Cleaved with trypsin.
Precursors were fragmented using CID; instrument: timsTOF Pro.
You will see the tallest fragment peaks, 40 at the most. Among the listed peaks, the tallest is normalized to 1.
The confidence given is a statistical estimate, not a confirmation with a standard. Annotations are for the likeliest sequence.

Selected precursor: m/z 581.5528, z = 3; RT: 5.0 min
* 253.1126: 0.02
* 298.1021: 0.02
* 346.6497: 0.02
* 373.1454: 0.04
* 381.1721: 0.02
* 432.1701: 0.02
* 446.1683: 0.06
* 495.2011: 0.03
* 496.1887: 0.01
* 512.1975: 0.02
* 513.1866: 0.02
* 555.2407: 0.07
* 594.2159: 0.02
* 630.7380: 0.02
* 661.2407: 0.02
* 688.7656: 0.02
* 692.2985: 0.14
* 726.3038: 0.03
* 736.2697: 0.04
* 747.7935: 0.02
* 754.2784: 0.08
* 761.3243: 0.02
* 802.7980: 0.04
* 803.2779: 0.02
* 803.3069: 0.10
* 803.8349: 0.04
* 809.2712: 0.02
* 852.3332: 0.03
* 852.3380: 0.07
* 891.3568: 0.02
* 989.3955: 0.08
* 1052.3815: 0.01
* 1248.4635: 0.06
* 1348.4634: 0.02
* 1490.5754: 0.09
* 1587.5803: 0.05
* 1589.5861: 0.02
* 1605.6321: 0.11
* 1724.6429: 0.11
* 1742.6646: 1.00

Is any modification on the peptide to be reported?
Yes, carbamidomethylation on C8 and carbamidomethylation on C10.

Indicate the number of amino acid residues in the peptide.
13 residues long.

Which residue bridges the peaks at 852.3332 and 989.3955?
The residue mass of histidine (H) is 137.0589, which matches the gap of 137.0623.

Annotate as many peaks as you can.
| m/z | ion |
|---|---|
| 1742.66 | parent |
| 692.30 | y5 |
| 803.31 | y12(2+) |
| 1490.58 | y11 |
| 754.28 | b6 |
| 989.40 | y7 |
| 555.24 | y4 |
| 446.17 | b7(2+) |
| 1587.58 | y12-18 |
| 736.27 | b6-18 |
| 495.20 | y7(2+) |
| 852.33 | y6 |
| 688.77 | y10(2+) |
| 346.65 | y5(2+) |
| 1348.46 | b10 |
| 496.19 | b4 |

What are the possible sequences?
HDNEEEHC[Carbamidomethyl]HC[Carbamidomethyl]YGR, 99%

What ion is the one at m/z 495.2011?
m/z 495.2011 corresponds to y7(2+), i.e. the last 7 residues (HCHCYGR), charge 2+.